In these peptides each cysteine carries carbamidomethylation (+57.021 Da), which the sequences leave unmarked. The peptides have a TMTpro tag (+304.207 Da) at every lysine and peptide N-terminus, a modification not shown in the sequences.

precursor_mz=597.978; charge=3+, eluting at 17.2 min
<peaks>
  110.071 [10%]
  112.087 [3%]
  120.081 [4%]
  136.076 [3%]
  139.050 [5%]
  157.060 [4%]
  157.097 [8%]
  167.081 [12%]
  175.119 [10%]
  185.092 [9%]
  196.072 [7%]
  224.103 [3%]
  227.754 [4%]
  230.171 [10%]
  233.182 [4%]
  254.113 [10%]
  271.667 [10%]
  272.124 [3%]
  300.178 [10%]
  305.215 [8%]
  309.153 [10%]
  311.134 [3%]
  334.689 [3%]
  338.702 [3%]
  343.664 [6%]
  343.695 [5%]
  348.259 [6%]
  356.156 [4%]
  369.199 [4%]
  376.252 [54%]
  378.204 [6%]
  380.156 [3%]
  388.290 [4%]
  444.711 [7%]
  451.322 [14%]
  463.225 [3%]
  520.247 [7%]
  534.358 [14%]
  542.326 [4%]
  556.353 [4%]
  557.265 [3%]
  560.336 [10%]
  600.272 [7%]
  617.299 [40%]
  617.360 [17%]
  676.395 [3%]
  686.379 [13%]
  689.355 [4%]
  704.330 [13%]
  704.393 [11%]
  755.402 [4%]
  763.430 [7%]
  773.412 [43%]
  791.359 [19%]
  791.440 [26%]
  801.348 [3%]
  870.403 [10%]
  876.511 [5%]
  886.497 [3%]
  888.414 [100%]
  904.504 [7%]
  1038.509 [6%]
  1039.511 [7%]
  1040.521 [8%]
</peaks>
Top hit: APSGSSLPSSPGSNSR
Estimated probability: 0.99
Modifications: only the fixed ones; Intensity explained: 70%; Protein match: BTB/POZ domain-containing protein 9 (BTBD9, Q96Q07); Taxon: Homo sapiens; Order not fixed by the main ion series: P2-S3, S6-L7, S13-S15
Assigned peaks: 112.087 imm. R-NH3 | 157.097 internal PS-CO | 167.081 internal PS-H2O | 175.119 y1 | 185.092 internal PS | 254.113 internal PSS-H2O | 272.124 internal PSS | 305.215 cleaved tag | 309.153 y6++ | 343.664 y7-H2O++ | 348.259 a1 | 356.156 internal PGSN | 376.252 b1 | 444.711 y9++ | 463.225 y4 | 520.247 y5 | 542.326 b3-H2O | 560.336 b3 | 600.272 y6-NH3 | 617.299 y6 | 617.360 b4 | 676.395 a5 | 686.379 b5-H2O | 704.330 y7 | 704.393 b5 | 773.412 b6-H2O | 791.359 y8 | 870.403 y9-H2O | 876.511 a7 | 886.497 b7-H2O | 888.414 y9 | 904.504 b7

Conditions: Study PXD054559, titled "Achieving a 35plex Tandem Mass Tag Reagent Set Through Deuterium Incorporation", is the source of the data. Sampled organism(s): Homo sapiens. Digest: trypsin. Fragmentation was done with HCD.